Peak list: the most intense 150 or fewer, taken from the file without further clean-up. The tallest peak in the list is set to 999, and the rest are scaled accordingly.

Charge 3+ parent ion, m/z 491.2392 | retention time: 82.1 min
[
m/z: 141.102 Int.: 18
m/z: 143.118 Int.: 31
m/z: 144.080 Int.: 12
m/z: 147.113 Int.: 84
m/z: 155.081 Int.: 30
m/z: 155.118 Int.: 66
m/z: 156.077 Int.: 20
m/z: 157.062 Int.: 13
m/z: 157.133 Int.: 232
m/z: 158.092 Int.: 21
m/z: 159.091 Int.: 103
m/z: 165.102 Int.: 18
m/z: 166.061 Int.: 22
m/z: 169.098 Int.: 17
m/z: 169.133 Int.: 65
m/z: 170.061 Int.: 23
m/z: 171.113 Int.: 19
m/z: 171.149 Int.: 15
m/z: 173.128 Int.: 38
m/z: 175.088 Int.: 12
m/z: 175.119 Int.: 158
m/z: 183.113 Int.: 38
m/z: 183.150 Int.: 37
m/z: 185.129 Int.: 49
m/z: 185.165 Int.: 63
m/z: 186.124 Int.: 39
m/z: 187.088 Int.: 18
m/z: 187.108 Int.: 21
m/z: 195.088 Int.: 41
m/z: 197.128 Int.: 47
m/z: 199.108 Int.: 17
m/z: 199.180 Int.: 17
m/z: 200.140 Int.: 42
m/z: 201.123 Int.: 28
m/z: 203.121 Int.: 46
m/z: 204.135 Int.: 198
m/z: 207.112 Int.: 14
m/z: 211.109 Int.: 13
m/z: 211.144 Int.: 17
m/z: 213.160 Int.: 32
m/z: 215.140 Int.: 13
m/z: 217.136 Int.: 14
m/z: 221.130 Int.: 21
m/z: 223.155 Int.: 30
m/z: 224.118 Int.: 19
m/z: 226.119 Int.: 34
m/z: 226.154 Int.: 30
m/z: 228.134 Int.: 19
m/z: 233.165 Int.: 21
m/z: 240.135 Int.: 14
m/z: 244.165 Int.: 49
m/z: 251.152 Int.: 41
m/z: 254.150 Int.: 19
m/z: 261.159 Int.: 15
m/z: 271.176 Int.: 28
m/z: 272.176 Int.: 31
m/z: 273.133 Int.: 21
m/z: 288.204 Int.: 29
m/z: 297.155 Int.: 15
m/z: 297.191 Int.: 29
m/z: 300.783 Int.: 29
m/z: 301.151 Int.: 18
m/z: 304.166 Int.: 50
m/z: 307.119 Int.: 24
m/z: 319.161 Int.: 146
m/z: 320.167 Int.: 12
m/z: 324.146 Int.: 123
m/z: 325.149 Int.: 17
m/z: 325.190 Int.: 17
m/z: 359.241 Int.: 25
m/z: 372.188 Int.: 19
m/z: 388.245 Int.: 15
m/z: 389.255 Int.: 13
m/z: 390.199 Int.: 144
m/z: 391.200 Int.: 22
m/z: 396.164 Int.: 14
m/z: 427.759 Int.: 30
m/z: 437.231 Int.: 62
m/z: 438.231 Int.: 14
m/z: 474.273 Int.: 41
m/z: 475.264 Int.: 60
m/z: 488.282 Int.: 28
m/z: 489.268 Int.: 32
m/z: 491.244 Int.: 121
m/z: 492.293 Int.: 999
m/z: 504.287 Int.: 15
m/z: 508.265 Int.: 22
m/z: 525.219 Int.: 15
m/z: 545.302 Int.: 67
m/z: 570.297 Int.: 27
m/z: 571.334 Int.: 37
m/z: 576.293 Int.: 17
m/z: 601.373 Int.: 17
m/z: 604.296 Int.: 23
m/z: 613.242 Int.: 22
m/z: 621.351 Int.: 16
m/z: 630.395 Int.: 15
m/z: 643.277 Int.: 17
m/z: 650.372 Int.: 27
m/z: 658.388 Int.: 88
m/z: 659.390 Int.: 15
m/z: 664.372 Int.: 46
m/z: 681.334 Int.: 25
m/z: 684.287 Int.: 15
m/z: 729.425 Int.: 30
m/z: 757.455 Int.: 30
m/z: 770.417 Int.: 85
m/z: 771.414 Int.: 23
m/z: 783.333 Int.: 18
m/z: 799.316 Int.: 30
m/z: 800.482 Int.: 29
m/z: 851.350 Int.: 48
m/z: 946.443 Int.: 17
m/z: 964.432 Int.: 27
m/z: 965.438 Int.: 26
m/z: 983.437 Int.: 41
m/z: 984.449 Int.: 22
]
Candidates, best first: {"ALWHLSC(cam)DVADGK": 0.99}
Modifications: carbamidomethylation on C7
Calculated mass: 1470.6925 Da
Mass error: +2.2 ppm
Explained intensity: 27%
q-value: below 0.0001
Protein match: Glycogen debranching enzyme (Agl, A6HVA9)
Position in protein: 253-265
Organism: Rattus norvegicus
Observed mass: 1470.696 Da
Interpreted peaks: 147.113 y1, 157.133 a2, 159.091 immonium W, 185.129 b2, 186.124 y2-H2O, 187.088 y4-NH3++, 187.108 y2-NH3, 204.135 y2, 301.151 y3-H2O, 319.161 y3, 320.167 y3 13C, 372.188 y4-H2O, 390.199 y4, 391.200 y4 13C, 437.231 internal-LWH, 438.231 internal-LWH 13C, 489.268 y5, 508.265 b4, 604.296 y6, 621.351 b5, 851.350 y8, 964.432 y9, 965.438 y9 13C, 983.437 b8, 984.449 b8 13C

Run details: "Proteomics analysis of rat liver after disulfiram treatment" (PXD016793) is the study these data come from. The biological source of the sample is Rattus norvegicus. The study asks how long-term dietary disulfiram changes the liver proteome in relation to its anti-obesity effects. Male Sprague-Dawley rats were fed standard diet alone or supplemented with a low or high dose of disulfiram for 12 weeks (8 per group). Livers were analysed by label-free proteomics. Sample conditions: strain: Sprague-Dawley; material: liver; treatment: disulfiram; dose: 100 mg/kg body weight; medium: standard diet; time: 12 weeks. The digesting enzyme was trypsin. The fragmentation method was HCD, and the measurements were made on Q Exactive.